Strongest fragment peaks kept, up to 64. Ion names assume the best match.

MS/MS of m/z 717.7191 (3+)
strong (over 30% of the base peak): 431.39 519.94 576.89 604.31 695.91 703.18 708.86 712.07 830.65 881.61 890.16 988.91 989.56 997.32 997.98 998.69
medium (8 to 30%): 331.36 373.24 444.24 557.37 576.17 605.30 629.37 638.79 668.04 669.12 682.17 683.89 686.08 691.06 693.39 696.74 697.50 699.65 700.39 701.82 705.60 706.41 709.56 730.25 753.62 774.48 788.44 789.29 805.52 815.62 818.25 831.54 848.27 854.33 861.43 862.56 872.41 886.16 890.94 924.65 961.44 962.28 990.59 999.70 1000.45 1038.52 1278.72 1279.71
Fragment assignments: {"prec-18^3": 712.07, "b14^2": 988.91, "y14^2": 881.61, "b3": 604.31, "y5^2": 431.39, "b5": 788.44, "y3^2": 331.36, "y12^2": 774.48, "b3 13C": 605.30, "y5": 861.43, "y9^2": 638.79, "b13^2": 924.65, "b5 13C": 789.29, "y5 13C": 862.56}
Proposed peptide: [TMT6plex]-C[Carbamidomethyl]TLLASAQSEAEK[TMT6plex]ER (0.99)
Modified residues: a TMT 6/10/11-plex tag on the N-terminus, carbamidomethylation on C1 and a TMT 6/10/11-plex tag on K13
Precursor error: -2.4 ppm
Explained intensity: 23%
Backbone bonds with an ion: 8 of 14
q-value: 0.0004
Cleavage: one end was not made by the enzyme
Residues the ladder does not order: T2-L3, L4-A5, A7-E10, A11-E12

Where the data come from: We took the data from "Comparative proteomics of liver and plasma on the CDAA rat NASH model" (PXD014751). Species sampled: Rattus norvegicus. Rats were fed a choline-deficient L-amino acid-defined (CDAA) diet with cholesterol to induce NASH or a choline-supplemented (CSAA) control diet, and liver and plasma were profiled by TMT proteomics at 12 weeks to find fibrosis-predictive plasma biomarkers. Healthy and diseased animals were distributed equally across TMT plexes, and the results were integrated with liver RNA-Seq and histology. Sample conditions: strain: Han Wistar (RjHan:WI); time: 12 weeks on diet; diet: CDAA and CSAA animals mixed in one TMT plex. Enzymatic digestion was performed using trypsin. Precursors were fragmented using CID; instrument: Orbitrap Fusion Lumos. The fragment scans are low resolution (about ±0.5 m/z).